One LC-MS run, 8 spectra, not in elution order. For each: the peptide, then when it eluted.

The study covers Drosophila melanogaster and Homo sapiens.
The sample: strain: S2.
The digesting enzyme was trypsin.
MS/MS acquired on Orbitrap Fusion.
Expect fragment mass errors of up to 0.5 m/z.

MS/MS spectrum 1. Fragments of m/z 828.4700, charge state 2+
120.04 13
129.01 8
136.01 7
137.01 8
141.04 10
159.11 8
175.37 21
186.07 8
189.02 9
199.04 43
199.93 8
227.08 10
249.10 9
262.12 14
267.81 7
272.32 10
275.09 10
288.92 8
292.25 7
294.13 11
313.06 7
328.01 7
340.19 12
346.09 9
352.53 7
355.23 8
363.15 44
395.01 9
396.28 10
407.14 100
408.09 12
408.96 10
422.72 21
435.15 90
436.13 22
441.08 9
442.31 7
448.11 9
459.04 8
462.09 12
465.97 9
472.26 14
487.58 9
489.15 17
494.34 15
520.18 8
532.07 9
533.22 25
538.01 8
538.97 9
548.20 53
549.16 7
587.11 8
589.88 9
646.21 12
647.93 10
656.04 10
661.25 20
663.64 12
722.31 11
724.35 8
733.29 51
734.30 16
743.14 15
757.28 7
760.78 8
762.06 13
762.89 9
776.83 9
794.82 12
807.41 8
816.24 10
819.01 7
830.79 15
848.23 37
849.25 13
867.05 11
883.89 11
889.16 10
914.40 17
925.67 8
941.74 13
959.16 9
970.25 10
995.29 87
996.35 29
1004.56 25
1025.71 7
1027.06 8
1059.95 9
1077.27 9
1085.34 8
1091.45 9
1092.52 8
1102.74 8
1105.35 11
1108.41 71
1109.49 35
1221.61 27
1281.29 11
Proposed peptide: [Gln->pyro-Glu]-QPLILIFDSLAVTSR (99%)
What each peak is: Imm-F (120.04); y_2 (262.12); a_3 (294.13); y_3-17 (346.09); y_3 (363.15); a_4 (407.14); b_4 (435.15); b_4 13C (436.13); y_4 (462.09); a_5 (520.18); y_5 (533.22); b_5 (548.20); b_5 13C (549.16); y_6 (646.21); b_6 (661.25); y_13(2+) (724.35); y_7 (733.29); y_7 13C (734.30); y_8 (848.23); y_8 13C (849.25); y_9 (995.29); y_9 13C (996.35); y_10-17 (1091.45); y_10 (1108.41); y_10 13C (1109.49); y_11 (1221.61)
Recorded at 45.6 min

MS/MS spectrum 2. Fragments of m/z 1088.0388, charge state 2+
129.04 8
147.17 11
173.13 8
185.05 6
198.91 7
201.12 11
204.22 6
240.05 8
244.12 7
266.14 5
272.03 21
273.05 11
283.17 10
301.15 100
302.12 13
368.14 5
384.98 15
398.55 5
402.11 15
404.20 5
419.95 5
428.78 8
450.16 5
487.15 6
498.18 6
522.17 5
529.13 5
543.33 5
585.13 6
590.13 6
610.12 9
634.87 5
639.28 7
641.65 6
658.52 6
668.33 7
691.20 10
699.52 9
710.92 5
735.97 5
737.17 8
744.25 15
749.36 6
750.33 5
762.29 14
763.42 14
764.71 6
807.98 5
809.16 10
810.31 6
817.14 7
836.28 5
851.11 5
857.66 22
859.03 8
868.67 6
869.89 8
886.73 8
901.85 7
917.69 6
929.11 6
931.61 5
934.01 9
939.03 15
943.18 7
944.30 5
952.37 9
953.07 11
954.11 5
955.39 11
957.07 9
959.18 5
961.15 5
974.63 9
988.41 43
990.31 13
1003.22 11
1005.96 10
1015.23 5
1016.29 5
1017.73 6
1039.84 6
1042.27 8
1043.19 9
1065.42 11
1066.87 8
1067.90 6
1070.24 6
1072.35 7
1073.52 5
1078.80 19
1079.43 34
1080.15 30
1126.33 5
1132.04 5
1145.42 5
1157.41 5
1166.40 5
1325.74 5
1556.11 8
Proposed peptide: TVAIGTQGSGHSMSVASTTTPGK (99%)
What each peak is: y_1-18 (129.04); y_1 (147.17); a_2 (173.13); b_2 (201.12); a_3 (244.12); b_3 (272.03); y_3-18 (283.17); y_3 (301.15); y_4 (402.11); b_6 (543.33); y_7 (691.20); y_8-18 (744.25); y_8 (762.29); y_20(2+) (952.37); y_21(2+) (988.41); parent-18(2+) (1078.80); y_11 (1079.43); y_12 (1166.40)
Recorded at 15.6 min

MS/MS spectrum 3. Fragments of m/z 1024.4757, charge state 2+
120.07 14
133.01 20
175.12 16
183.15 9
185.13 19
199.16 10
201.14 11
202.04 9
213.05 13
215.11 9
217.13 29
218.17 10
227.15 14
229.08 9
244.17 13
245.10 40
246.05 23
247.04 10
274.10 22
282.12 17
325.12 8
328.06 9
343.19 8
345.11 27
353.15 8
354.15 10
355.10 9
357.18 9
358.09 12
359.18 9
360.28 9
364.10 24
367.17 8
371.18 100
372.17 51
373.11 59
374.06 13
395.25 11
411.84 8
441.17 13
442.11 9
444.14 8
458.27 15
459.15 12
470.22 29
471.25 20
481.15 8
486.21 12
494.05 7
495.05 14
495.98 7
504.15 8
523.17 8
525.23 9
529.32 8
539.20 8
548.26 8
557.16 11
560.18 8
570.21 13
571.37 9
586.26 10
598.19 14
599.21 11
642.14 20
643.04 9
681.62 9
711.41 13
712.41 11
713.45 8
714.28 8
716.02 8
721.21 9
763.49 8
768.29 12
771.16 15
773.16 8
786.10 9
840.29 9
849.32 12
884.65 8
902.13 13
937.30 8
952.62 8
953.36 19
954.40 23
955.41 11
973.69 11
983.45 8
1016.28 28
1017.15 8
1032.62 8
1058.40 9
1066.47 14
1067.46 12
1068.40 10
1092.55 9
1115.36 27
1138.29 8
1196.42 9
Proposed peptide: LVC[Carbamidomethyl]LAQTFVNMEFMGC[Carbamidomethyl]K (99%)
What each peak is: Imm-F (120.07); a_2 (185.13); b_2 (213.05); a_3 (345.11); y_3 (364.10); b_3 (373.11); b_3 13C (374.06); a_4 (458.27); b_4 (486.21); y_4 (495.05); a_5 (529.32); b_5-18 (539.20); b_5 (557.16); y_5 (642.14); y_5 13C (643.04); b_7-18 (768.29); y_6 (771.16); y_7 (902.13); y_8 (1016.28); y_8 13C (1017.15); y_9 (1115.36)
Recorded at 34.0 min

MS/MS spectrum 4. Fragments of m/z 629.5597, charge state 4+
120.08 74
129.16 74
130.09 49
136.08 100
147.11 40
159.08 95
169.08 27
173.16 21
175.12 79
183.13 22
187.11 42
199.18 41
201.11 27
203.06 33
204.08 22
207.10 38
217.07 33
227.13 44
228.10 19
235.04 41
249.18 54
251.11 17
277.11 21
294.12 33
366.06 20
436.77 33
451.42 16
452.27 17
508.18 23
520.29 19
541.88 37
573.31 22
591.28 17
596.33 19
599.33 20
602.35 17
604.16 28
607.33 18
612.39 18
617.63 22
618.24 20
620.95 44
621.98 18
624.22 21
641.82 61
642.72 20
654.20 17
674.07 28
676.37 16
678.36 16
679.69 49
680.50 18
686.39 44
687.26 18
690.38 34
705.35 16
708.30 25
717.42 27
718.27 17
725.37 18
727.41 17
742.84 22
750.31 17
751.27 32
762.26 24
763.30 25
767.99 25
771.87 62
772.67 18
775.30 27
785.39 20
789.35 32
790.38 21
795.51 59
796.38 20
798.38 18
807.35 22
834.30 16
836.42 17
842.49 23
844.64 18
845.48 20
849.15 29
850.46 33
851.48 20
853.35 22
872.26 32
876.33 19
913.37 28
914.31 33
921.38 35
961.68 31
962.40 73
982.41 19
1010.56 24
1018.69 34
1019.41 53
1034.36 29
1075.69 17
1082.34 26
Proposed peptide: MAYINPEKAEEEKEQGNLFFK (99%)
What each peak is: Imm-F (120.08); y_1-18 (129.16); Imm-Y (136.08); y_1 (147.11); a_2 (175.12); b_2 (203.06); y_2 (294.12); b_3 (366.06); y_16(3+) (641.82); b_6 (690.38); y_6 (725.37); y_19(3+) (771.87); y_20(3+) (795.51); y_14(2+) (849.15); y_7 (853.35); y_16(2+) (962.40); y_8 (982.41); y_17(2+) (1019.41); y_18(2+) (1075.69)
Recorded at 22.1 min

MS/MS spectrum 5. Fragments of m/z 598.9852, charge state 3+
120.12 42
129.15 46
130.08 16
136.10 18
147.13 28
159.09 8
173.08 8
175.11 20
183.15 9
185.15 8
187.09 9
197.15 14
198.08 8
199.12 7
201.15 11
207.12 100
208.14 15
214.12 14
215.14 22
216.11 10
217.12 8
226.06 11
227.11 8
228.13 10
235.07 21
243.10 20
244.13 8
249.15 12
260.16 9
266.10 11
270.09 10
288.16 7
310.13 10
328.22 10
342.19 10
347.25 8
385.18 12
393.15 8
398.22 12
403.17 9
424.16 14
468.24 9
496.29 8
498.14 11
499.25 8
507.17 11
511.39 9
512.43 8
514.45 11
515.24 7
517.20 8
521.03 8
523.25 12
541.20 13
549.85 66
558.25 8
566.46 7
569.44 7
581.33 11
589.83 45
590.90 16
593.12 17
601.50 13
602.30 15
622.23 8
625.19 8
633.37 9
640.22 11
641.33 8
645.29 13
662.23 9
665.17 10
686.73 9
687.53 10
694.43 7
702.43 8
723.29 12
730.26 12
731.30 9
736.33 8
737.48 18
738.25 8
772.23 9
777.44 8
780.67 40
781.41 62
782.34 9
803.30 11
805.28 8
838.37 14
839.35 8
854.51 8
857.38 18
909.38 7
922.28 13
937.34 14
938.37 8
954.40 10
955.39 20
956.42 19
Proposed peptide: SFSTGLHKVDTVVNYK (99%)
What each peak is: Imm-F (120.12); y_1-18 (129.15); Imm-Y (136.10); y_1 (147.13); a_2 (207.12); b_2 (235.07); y_2 (310.13); y_3 (424.16); y_14(3+) (521.03); y_4 (523.25); y_5 (622.23); y_6 (723.29); b_7 (730.26); y_13(2+) (737.48); y_14(2+) (781.41); y_7 (838.37); y_7 13C (839.35); y_15(2+) (854.51); y_8 (937.34); y_8 13C (938.37)
Recorded at 17.6 min

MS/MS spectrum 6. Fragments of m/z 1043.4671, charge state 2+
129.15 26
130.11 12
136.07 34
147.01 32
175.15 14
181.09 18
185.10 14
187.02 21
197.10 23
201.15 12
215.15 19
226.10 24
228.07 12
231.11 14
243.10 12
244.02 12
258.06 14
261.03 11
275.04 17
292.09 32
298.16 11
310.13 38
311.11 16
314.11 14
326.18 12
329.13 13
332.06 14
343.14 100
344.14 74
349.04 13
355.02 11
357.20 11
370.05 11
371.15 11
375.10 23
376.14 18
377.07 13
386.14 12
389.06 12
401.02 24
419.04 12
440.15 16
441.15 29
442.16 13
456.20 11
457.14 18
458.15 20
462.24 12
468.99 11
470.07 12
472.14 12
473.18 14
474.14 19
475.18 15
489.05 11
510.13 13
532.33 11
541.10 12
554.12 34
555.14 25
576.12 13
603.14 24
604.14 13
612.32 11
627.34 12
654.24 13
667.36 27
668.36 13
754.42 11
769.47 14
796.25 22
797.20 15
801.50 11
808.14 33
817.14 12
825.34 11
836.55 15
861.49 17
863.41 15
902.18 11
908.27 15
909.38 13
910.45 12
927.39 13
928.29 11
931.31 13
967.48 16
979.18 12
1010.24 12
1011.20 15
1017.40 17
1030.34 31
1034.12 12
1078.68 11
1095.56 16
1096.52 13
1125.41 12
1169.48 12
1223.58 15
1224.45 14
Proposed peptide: DDTSGGDGEQNTLEILMYK (99%)
What each peak is: Imm-Y (136.07); y_1 (147.01); b_2 (231.11); y_2-18 (292.09); y_2 (310.13); b_3-18 (314.11); b_3 (332.06); b_4-18 (401.02); b_4 (419.04); y_3 (441.15); b_5-18 (458.15); y_4 (554.12); y_5 (667.36); y_5 13C (668.36); y_6 (796.25); y_6 13C (797.20)
Recorded at 31.0 min

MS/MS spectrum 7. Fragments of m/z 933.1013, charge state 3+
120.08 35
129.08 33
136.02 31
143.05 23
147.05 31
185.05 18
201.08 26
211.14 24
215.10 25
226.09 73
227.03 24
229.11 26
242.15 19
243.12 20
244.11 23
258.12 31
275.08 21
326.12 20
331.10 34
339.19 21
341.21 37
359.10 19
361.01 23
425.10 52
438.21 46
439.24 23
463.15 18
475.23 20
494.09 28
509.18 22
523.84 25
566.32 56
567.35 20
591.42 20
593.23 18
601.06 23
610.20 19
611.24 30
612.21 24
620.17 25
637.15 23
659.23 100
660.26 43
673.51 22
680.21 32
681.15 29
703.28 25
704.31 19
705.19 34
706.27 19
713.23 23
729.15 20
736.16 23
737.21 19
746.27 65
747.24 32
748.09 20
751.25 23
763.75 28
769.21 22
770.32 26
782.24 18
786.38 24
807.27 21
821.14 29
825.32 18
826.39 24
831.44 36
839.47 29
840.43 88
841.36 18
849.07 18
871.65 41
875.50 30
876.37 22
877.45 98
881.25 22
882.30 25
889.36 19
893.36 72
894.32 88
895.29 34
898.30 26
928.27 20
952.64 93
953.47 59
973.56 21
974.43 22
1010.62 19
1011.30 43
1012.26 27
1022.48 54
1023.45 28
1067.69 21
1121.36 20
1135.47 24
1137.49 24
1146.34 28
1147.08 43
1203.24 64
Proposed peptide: MNDFEVASPPDDSVSALEFSPSTVQK (99%)
What each peak is: Imm-F (120.08); y_1 (147.05); y_2 (275.08); b_3 (361.01); y_4 (475.23); b_5 (637.15); y_6 (659.23); y_6 13C (660.26); b_13(2+) (703.28); b_6 (736.16); y_7 (746.27); y_7 13C (747.24); b_7 (807.27); y_8 (893.36); b_8 (894.32); b_8 13C (895.29); y_18(2+) or b_18(2+) (952.64); y_9 (1022.48); y_9 13C (1023.45); y_10 (1135.47)
Recorded at 30.5 min

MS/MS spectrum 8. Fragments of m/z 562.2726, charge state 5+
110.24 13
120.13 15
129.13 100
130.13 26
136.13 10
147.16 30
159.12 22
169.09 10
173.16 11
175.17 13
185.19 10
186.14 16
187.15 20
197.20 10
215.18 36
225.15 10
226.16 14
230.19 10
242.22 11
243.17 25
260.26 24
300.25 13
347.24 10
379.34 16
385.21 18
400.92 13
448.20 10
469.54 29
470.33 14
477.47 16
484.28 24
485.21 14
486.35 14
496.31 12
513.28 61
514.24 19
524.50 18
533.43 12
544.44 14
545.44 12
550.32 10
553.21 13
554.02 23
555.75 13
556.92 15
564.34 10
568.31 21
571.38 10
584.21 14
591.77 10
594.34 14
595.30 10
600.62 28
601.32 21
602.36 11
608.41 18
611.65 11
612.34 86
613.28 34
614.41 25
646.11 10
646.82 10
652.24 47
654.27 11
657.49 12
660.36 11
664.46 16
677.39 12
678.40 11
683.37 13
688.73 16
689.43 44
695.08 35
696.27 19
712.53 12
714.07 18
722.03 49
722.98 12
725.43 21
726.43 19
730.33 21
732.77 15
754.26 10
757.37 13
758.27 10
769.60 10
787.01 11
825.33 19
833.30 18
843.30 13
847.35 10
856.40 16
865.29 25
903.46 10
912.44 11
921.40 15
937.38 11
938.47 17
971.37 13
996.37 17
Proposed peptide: KPSAEVLEIEDHGSDTKQEDDHSIK (99%)
What each peak is: y_1-18 (129.13); y_1 (147.16); b_2 (226.16); y_2-18 (242.22); y_2 (260.26); y_3 (347.24); y_4 (484.28); b_5 (513.28); b_5 13C (514.24); b_6-18 (594.34); b_6 (612.34); b_6 13C (613.28); y_17(3+) (652.24); b_7 (725.43); y_13(2+) (730.33); y_7 (843.30); y_15(2+) (856.40); y_8 (971.37)
Recorded at 13.8 min